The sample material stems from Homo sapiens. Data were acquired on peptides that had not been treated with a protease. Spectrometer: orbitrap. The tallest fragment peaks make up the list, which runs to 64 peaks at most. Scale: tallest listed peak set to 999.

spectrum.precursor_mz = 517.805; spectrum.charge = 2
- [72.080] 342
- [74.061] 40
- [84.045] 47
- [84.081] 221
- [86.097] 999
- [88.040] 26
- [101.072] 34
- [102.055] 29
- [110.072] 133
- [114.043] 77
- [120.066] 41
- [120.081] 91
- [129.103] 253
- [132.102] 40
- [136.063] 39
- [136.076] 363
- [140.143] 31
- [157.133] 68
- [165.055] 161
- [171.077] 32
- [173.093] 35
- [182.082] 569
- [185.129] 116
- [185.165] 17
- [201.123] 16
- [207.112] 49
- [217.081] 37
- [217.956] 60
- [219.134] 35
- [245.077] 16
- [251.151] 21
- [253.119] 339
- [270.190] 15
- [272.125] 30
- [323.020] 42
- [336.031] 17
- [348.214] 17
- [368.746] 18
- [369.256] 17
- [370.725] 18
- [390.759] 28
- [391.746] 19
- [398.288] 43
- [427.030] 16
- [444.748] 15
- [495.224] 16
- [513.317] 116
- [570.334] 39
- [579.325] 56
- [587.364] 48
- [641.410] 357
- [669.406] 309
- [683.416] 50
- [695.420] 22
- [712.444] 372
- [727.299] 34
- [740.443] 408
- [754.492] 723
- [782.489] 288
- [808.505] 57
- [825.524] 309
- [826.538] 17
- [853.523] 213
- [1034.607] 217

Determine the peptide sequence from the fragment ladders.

The precursor at m/z 517.805 with charge 2+ has a neutral mass of 1033.595 Da.

Starting from a proton (1.007), the b series reads from the N-terminus:
b2 270.190: +269.183 = a gap that could be L/I + R
b3 398.288: +128.098 = K
b4 513.317: +115.029 = D
b5 570.334: +57.017 = G
b6 669.406: +99.072 = V
b7 782.489: +113.083 = L/I
b8 853.523: +71.034 = A
Between the last b ion and the whole peptide (MH+ - H2O): 163.07 = Y

What the steps support is <269.183>KDGVLAY; they leave the rest open. Mass does not tell L from I, so L stands for either.

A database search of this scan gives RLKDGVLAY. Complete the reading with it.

RL weighs 269.185, for the gap of 269.183.
Calculated mass 1033.592 Da; observed 1033.595 Da.

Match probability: 0.99
Assignments: Imm-V at 72.08, Imm-K-NH3 at 84.08, Imm-L/I at 86.10, Imm-D at 88.04, Imm-Y at 136.08, internal-LA-CO at 157.13, y1 at 182.08, internal-LA at 185.13, y2 at 253.12, b2 at 270.19, internal-DGV at 272.13, b7^2 at 391.75, b3 at 398.29, b4 at 513.32, b5 at 570.33, a6 at 641.41, b6 at 669.41, a7 at 754.49, b7 at 782.49, b8 at 853.52